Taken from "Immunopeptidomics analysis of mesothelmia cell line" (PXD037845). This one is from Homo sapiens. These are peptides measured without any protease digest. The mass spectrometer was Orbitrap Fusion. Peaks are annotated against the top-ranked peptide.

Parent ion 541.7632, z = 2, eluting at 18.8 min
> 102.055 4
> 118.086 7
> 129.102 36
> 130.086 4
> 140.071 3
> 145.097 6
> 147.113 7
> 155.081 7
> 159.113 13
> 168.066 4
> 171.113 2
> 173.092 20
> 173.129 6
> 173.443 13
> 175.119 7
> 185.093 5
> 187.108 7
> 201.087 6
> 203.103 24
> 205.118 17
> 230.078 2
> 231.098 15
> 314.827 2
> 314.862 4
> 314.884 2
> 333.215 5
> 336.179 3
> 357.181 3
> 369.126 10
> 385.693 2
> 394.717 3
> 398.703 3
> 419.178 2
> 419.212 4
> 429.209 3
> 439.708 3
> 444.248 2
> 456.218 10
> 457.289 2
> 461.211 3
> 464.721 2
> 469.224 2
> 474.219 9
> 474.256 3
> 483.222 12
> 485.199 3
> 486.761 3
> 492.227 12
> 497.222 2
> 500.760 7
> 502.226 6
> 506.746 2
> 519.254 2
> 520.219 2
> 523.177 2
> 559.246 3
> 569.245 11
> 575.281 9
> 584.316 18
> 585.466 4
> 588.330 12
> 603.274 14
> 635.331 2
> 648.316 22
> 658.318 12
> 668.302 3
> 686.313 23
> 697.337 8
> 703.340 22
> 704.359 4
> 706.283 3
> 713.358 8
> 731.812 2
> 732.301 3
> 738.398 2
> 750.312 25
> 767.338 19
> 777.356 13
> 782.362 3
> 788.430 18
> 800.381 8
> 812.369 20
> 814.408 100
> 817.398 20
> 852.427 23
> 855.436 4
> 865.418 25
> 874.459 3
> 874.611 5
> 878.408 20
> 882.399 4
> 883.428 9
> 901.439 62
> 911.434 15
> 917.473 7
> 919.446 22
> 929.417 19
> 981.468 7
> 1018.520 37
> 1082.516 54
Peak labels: 102.055 E immonium, 118.086 y1+, 187.108 y2-H2O+, 203.103 a2+, 205.118 y2+, 231.098 b2+, 333.215 y3+, 439.708 b7++, 474.219 b8-H2O++, 483.222 b8++, 485.199 b4-NH3+, 502.226 b4+, 575.281 a5+, 603.274 b5+, 686.313 b6-CH4SO+, 732.301 b6-H2O+, 750.312 b6+, 788.430 y7-CH4SO+, 814.408 b7-CH4SO+, 852.427 y7+, 878.408 b7+, 901.439 b8-CH4SO+, 917.473 y8-CH4SO+, 981.468 y8+, 1082.516 precursor+
Match: TEDRTM[Oxidation]KSV [near certain]
Mods: oxidation on M6; Elemental formula: C42H75N13O18S; Theoretical neutral mass: 1081.5074 Da; Share of listed intensity explained: 44%; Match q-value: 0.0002; Neutral mass: 1081.512 Da